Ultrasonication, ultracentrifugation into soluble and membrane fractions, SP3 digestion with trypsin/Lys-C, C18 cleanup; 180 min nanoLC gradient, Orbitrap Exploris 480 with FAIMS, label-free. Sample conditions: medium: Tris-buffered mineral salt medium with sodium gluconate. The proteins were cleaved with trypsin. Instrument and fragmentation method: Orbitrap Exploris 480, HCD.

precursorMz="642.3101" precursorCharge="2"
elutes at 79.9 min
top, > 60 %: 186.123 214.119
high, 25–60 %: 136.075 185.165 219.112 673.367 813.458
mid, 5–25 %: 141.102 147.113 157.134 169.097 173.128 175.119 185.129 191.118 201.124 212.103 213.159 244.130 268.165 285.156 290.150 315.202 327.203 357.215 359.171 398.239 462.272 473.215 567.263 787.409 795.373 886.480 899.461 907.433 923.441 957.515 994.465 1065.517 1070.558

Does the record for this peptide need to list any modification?
Nope.

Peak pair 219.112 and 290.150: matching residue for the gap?
It works out to 71.038, which fits alanine (A) (residue mass 71.037).

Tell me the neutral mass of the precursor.
The value is 1282.606 Da, the product of (m/z − 1.00728) and 2.

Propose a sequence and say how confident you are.
AFAAGADISMMAK (99%)

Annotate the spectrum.
- y1, 147.113
- a2, 191.118
- y2-NH3, 201.124
- b2, 219.112
- b3, 290.150
- y5, 567.263
- y7, 795.373
- y9, 923.441
- y10, 994.465
- y11, 1065.517

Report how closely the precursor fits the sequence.
Calculated m/z: 642.3098; error: +0.5 ppm.

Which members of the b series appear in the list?
b2 and b3.

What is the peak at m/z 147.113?
The annotation at m/z 147.113 is y1, which stands for the last residue (K), charge 1+.

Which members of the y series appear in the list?
y1, y5, y7, y9, y10 and y11.